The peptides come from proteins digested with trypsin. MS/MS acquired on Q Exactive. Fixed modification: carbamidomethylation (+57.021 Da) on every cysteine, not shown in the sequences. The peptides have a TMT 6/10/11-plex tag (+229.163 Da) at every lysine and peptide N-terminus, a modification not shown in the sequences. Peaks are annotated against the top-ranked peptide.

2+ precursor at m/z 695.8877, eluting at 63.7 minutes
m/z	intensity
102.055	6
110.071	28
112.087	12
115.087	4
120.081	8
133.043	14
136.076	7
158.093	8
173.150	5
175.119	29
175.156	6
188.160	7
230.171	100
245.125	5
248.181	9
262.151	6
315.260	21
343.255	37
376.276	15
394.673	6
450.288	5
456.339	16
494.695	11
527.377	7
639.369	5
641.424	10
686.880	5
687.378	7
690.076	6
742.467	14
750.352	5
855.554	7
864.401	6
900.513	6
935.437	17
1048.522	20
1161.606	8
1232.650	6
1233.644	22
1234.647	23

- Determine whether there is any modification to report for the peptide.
  The answer is no.

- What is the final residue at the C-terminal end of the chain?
  Arginine (R).

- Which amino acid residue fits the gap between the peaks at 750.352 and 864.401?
  The spacing comes out at 114.049. That corresponds to asparagine (N), residue mass 114.043.

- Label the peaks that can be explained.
  112.087 -> immonium R-NH3; 133.043 -> immonium C(cam); 158.093 -> y1-NH3; 175.119 -> y1; 230.171 -> tag ion; 245.125 -> y2-NH3; 262.151 -> y2; 315.260 -> a1; 343.255 -> b1; 456.339 -> b2; 527.377 -> b3; 641.424 -> b4; 686.880 -> parent-H2O²⁺; 687.378 -> parent-NH3²⁺; 742.467 -> b5; 750.352 -> y6; 855.554 -> b6; 864.401 -> y7; 935.437 -> y8; 1048.522 -> y9

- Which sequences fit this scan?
  LIANTLCNSR
Reliability: 99%